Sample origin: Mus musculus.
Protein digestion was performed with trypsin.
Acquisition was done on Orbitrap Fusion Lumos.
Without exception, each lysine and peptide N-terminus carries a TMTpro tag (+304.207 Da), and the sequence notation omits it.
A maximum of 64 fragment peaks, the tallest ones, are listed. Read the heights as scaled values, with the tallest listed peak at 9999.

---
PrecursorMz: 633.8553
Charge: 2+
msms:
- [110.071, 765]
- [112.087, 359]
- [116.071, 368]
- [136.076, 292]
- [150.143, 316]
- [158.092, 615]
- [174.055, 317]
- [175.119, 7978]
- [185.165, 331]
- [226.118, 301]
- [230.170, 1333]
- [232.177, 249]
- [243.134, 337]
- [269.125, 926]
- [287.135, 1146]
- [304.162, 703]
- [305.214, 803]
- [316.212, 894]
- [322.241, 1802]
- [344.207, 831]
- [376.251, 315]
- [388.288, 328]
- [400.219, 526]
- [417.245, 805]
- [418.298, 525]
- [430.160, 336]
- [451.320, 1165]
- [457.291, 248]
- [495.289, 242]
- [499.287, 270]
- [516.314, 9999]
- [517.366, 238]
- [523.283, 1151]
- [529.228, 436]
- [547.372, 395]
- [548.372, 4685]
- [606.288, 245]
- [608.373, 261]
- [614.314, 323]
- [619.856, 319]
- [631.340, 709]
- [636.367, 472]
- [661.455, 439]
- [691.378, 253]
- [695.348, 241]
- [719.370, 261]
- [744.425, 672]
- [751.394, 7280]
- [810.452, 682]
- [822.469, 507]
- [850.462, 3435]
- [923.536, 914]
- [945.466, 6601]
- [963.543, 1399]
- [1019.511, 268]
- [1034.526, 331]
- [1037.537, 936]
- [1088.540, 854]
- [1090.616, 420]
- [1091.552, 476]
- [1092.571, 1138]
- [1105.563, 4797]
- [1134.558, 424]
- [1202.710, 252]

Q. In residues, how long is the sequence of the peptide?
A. The peptide is 7 residues long.

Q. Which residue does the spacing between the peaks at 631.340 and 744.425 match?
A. With a residue mass of 113.084, leucine or isoleucine (L/I) matches the gap of 113.085.

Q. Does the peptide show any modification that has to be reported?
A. Yes. Reportable: dioxidation on W1.

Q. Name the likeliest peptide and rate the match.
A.
* W(+31.99)LDVIER [0.90]

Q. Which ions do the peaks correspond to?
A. 175.119 = y1, 304.162 = y2, 417.245 = y3, 516.314 = y4, 631.340 = y5, 744.425 = y6, 523.283 = b1, 636.367 = b2, 751.394 = b3, 850.462 = b4, 963.543 = b5, 158.092 = y1-NH3, 287.135 = y2-NH3, 400.219 = y3-NH3, 499.287 = y4-NH3, 614.314 = y5-NH3, 495.289 = a1, 608.373 = a2, 822.469 = a4, 243.134 = internal IE, 112.087 = imm(R-NH3), 305.214 = tag ion